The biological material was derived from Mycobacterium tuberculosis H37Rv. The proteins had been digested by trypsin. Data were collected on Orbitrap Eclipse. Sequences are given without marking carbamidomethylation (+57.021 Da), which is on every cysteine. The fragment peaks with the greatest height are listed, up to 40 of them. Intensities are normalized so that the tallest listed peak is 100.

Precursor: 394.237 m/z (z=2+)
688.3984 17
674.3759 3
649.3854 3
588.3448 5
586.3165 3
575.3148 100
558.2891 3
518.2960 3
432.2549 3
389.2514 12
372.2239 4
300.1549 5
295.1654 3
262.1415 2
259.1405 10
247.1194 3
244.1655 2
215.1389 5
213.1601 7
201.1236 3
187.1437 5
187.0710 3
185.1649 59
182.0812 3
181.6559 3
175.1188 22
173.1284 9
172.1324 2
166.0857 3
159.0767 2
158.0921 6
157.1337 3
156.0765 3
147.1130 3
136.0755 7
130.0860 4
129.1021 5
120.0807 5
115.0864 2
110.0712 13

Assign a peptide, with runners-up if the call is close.
VIGELTR (very high, 99%)

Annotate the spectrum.
y5 = 575.3148, a2 = 185.1649, y1 = 175.1188, y6 = 688.3984, y3 = 389.2514, y2-NH3 = 259.1405, b2 = 213.1601, y1-NH3 = 158.0921, int(IGE) = 300.1549, int(LT) = 215.1389, int(LT-CO) = 187.1437, y3-NH3 = 372.2239, y4 = 518.2960, int(GE) = 187.0710, y5-NH3 = 558.2891, int(GE-CO) = 159.0767

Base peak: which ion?
m/z 575.3148 is due to y5, that is, the last 5 residues (GELTR), charge 1+.